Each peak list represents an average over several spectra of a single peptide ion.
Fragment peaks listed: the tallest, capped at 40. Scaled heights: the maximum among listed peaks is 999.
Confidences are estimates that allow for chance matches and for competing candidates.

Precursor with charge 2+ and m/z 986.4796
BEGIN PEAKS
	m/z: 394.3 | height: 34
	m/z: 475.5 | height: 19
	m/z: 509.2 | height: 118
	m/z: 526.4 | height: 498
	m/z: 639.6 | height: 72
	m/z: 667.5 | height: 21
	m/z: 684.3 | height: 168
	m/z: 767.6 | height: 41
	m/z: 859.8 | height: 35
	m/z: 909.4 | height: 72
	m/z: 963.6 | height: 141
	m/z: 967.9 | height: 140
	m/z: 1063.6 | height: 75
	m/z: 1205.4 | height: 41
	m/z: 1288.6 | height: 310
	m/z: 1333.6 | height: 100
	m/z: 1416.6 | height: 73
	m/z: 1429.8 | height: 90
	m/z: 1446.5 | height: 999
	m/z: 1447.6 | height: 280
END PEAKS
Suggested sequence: NEPSQQPQAPQGALPPGAAN
Match confidence: 0.90
Mods: none
Intensity explained: 92%
Order taken from the database: N1-Q5, P7-Q8, A9-Q11, G12-A13, P15-N20
Fragment assignments:
  509.2 y6-NH3+
  526.4 y6+
  639.6 y7+
  684.3 b6+
  767.6 y9+
  909.4 b8+
  963.6 b9-NH3+
  1063.6 y12+
  1205.4 b11+
  1288.6 y14+
  1333.6 b13+
  1416.6 y15+
  1429.8 b14-NH3+
  1446.5 b14+
  1447.6 b14+ iso1

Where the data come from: Organism of origin: Schizosaccharomyces pombe. Precursors were fragmented using CID. Fragments were measured at unit resolution, so match them within 0.5 m/z.